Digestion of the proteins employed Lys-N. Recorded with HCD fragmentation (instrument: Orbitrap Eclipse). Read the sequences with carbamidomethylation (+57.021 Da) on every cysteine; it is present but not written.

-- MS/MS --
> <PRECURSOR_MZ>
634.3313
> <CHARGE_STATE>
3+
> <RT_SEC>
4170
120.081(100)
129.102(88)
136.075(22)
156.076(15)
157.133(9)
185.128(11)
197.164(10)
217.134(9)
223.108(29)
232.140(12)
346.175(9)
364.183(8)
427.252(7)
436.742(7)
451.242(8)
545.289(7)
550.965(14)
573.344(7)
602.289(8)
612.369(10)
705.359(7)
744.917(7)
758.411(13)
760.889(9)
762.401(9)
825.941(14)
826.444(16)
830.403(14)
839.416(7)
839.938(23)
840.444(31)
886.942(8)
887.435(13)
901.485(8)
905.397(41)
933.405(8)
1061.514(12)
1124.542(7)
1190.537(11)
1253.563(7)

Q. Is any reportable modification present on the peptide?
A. The answer is no.

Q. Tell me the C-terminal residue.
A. Residue: glycine (G).

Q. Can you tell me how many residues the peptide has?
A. A total of 16 residues.

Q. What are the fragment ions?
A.
120.08  Imm-F
136.08  Imm-Y
223.11  y2
427.25  int. LALE
612.37  b6
758.41  b13 2+
830.40  y14 2+
839.94  b14 2+
840.44  b14 2+ isotope
886.94  y15 2+
933.41  y7
1061.51  y8
1190.54  y9

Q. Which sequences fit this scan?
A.
#1 KLALEGVEKERDFYFG	0.99

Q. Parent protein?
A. Microtubule-associated protein RP/EB family member 2 (MAPRE2, Q15555), residues 255 to 270.

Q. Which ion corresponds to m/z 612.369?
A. Assignment for m/z 612.369: b6, i.e. the first 6 residues (KLALEG), charge 1+.

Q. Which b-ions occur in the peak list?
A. b6, b13 and b14.

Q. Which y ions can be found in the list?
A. y2, y7, y8, y9, y14 and y15.